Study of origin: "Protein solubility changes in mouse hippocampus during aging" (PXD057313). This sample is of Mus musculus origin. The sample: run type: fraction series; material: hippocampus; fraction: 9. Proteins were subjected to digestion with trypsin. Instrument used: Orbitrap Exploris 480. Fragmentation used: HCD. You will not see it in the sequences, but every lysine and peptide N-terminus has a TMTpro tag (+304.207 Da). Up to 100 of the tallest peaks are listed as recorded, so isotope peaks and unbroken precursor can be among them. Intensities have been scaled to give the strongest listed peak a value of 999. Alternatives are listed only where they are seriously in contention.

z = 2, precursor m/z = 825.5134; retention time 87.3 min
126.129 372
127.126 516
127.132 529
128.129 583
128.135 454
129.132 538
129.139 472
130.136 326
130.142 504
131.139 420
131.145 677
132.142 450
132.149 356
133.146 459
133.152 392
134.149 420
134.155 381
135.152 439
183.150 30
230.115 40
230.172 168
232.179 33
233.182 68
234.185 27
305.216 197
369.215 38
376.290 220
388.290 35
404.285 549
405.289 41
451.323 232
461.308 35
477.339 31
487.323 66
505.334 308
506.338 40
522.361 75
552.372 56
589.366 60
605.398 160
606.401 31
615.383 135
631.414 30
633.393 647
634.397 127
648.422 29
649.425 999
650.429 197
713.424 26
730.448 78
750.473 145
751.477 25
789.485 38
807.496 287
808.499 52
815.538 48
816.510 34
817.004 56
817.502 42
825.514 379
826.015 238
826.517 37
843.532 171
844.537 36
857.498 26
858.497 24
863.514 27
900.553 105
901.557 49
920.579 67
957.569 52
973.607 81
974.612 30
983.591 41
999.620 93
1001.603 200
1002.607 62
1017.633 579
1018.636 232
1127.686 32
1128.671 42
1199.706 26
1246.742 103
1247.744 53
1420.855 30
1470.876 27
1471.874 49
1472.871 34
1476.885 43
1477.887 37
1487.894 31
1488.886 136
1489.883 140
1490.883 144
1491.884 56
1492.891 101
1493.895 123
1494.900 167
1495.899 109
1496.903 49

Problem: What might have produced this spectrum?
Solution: VTQPLGTPTK
How sure: confident

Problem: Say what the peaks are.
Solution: 126.129 reporter ion, 127.126 reporter ion, 127.132 reporter ion, 128.129 reporter ion, 128.135 reporter ion, 129.132 reporter ion, 129.139 reporter ion, 130.136 reporter ion, 130.142 reporter ion, 131.139 reporter ion, 131.145 reporter ion, 132.142 reporter ion, 132.149 reporter ion, 133.146 reporter ion, 133.152 reporter ion, 134.149 reporter ion, 134.155 reporter ion, 135.152 reporter ion, 230.115 internal TQ, 305.216 whole tag, 369.215 internal PLGT, 376.290 a1, 404.285 b1, 405.289 b1+i, 451.323 y1, 477.339 a2, 487.323 b2-H2O, 505.334 b2, 506.338 b2+i, 552.372 y2, 605.398 a3, 606.401 a3+i, 615.383 b3-H2O, 631.414 y3-H2O, 633.393 b3, 634.397 b3+i, 649.425 y3, 650.429 y3+i, 713.424 b4-NH3, 730.448 b4, 750.473 y4, 751.477 y4+i, 789.485 y5-H2O, 807.496 y5, 808.499 y5+i, 815.538 a5, 816.510 precursor-H2O²⁺, 817.004 precursor-NH3²⁺, 817.502 precursor-NH3²⁺+i, 825.514 precursor²⁺, 826.015 precursor²⁺+i, 826.517 precursor²⁺+2i, 843.532 b5, 844.537 b5+i, 900.553 b6, 901.557 b6+i, 920.579 y6, 973.607 a7, 974.612 a7+i, 983.591 b7-H2O, 999.620 y7-H2O, 1001.603 b7, 1002.607 b7+i, 1017.633 y7, 1018.636 y7+i, 1127.686 y8-H2O, 1128.671 y8-NH3, 1199.706 b9, 1246.742 y9, 1247.744 y9+i

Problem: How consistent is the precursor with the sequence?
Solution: The error is +6.9 ppm, given a calculated m/z of 825.5077.